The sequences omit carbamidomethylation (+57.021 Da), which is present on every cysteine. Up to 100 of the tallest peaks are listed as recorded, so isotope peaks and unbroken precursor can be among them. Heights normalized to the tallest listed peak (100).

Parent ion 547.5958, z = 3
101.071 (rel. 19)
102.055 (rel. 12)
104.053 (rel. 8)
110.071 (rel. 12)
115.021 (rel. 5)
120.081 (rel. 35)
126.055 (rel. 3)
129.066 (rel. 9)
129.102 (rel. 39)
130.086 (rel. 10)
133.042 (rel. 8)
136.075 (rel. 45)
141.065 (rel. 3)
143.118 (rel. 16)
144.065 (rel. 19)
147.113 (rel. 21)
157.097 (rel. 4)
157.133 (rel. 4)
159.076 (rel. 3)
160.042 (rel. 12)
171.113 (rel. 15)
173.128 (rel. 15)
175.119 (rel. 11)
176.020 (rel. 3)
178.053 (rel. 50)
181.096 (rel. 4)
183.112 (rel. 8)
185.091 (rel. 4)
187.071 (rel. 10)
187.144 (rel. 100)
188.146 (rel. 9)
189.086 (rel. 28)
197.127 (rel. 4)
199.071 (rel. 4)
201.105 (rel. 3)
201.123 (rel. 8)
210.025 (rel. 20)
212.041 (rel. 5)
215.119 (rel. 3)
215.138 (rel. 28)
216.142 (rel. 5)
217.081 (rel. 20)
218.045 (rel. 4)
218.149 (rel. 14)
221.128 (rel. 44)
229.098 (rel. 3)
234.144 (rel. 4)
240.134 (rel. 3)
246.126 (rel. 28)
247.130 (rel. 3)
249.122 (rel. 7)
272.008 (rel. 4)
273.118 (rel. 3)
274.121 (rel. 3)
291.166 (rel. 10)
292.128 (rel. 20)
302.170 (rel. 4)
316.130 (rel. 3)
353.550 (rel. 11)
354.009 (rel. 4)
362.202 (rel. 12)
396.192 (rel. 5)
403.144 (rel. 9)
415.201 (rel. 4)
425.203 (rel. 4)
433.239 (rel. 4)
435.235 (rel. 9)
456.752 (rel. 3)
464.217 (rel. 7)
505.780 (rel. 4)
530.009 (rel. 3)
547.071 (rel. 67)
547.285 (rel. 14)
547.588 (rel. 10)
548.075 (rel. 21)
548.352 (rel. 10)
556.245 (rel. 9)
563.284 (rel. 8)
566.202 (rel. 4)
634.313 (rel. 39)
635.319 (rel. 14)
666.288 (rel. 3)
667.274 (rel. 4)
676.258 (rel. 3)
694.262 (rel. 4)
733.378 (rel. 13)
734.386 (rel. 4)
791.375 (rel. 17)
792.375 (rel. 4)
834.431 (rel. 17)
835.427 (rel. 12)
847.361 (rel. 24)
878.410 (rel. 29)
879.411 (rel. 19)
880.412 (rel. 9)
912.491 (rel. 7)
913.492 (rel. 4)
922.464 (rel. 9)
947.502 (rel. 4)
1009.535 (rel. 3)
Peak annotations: 136.075 (immonium Y); 129.102 (y1-H2O); 634.313 (y7); 189.086 (a2); 147.113 (y1); 217.081 (b2); 101.071 (immonium Q); 834.431 (y9); 635.319 (y7 M+1); 733.378 (y8); 362.202 (y4); 102.055 (immonium E); 130.086 (y1-NH3); 291.166 (y3); 403.144 (b4); 734.386 (y8 M+1); 433.239 (y5); 199.071 (b2-H2O); 947.502 (y10); 566.202 (b5); 234.144 (y2); 694.262 (b6); 676.258 (b6-H2O); 273.118 (internal SNA)
Best match: DTGEYQITVSNAAGSK 0.99
Modified residues: none | Bond coverage: 12 of 15 | Protein's organism: Homo sapiens | Observed mass: 1639.766 Da | Order taken from the database: D1-T2, G3-E4, S10-N11
Probable co-eluting peptide: TISPMVMDAK, 2+, precursor 546.77. Ions: 215.138 (b2); 218.149 (y2); 302.170 (b3); 464.217 (y4); 563.284 (y5); 791.375 (y7); 878.410 (y8)

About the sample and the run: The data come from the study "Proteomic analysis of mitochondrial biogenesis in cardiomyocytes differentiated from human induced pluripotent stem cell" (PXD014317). Species listed for the study: Homo sapiens and Mus musculus. Sample details: material: iPSC-derived cardiomyocytes; time: day 105 of differentiation; extract: mitochondria-enriched protein extract. For digestion, trypsin was used. The mass spectrometer used for acquisition was Q Exactive.